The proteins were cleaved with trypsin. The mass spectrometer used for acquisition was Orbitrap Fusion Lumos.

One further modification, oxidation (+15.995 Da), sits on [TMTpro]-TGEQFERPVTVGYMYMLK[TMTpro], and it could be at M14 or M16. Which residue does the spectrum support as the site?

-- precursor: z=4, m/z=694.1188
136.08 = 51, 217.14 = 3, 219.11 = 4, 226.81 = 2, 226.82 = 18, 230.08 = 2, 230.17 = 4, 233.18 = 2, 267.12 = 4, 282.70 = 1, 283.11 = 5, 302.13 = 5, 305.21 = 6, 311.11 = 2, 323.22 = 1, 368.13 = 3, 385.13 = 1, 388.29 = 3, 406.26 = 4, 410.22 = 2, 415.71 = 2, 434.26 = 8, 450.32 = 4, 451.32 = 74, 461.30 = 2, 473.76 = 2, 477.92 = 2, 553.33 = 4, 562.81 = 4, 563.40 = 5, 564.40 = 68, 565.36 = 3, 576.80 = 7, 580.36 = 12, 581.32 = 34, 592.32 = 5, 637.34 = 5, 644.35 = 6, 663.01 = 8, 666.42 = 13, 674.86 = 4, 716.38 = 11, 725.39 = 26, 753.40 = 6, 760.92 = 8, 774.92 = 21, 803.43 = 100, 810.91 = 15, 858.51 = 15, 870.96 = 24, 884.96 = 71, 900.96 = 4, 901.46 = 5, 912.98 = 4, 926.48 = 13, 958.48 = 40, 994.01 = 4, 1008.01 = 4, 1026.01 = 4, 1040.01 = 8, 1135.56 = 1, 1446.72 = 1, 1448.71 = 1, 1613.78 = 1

Take y4 at 858.51, b14++ at 958.48 and b15++ at 1040.01: this evidence fits M14 and not M16. The site is M14, that is, [TMTpro]-TGEQFERPVTVGYM[Oxidation]YMLK[TMTpro].

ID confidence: 0.99
Peak annotations: Y immonium (136.08); y2++ (282.70); YM[Oxidation]-CO internal (283.11); intact tag (305.21); YM[Oxidation] internal (311.11); GYM[Oxidation] internal (368.13); b1 (406.26); y1 (451.32); y2 (564.40); b7++ (576.80); b3 (592.32); b9++ (674.86); b10-H2O++ (716.38); b10++ (725.39); b11++ (774.92); b12++ (803.43); y4 (858.51); b13++ (884.96); b14++ (958.48); b15++ (1040.01); b7-NH3 (1135.56)